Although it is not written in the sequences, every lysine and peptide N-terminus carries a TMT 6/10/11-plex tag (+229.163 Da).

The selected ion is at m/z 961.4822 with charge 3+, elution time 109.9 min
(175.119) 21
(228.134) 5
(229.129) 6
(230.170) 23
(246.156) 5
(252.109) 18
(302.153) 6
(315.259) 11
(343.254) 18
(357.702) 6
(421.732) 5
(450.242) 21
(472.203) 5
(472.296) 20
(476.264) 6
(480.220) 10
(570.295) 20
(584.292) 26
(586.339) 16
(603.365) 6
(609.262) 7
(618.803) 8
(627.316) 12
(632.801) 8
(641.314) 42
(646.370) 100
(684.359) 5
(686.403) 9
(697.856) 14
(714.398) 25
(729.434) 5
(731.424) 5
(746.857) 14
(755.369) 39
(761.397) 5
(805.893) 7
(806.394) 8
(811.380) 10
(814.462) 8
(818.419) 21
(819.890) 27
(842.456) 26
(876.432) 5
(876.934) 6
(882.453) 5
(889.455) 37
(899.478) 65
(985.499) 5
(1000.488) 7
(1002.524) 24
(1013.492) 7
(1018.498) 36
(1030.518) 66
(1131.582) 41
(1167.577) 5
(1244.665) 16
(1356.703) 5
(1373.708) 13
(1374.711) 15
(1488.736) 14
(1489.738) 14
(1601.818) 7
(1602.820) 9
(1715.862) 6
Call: IENQQGMHNLDEIIEAGDGIMVAR
Assignment confidence: 99%
Competing matches: n/a
Elemental formula: C118[13C]4H201N34[15N]O41S2
Monoisotopic mass: 2881.4265 Da
Mass error: -0.6 ppm
Intensity explained: 88%
Bond coverage: 21 of 23
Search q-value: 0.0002
Neutral mass: 2881.425 Da
Fragment ions: 175.119 is y1, 228.134 is internal NL, 229.129 is y2-NH3, 230.170 is tag ion, 246.156 is y2, 252.109 is internal HN, 302.153 is internal GIM, 315.259 is a1, 343.254 is b1, 472.203 is internal NLDE, 472.296 is b2, 476.264 is y4, 480.220 is internal HNLD, 584.292 is b8++, 586.339 is b3, 632.801 is b9-NH3++, 641.314 is b9++, 646.370 is y6, 686.403 is a4, 697.856 is b10++, 714.398 is b4, 746.857 is b11-NH3++, 755.369 is b11++, 761.397 is y7, 811.380 is b12-NH3++, 814.462 is a5, 818.419 is y8, 819.890 is b12++, 842.456 is b5, 876.432 is b13++, 876.934 is b13++ iso1, 882.453 is b6-NH3, 889.455 is y9, 899.478 is b6, 1000.488 is y10-H2O, 1002.524 is a7, 1013.492 is b7-NH3, 1018.498 is y10, 1030.518 is b7, 1131.582 is y11, 1167.577 is b8, 1244.665 is y12, 1373.708 is y13, 1374.711 is y13 iso1, 1488.736 is y14, 1489.738 is y14 iso1, 1601.818 is y15, 1602.820 is y15 iso1, 1715.862 is y16

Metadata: Organism(s): Drosophila melanogaster. Sample details: run type: fraction series; strain: w1118; material: thorax (skeletal muscle), male; mixed conditions: age 1 week and 8 weeks; fraction: 9. Protein digestion was performed with trypsin. MS2 spectra: HCD, acquired on Orbitrap Fusion.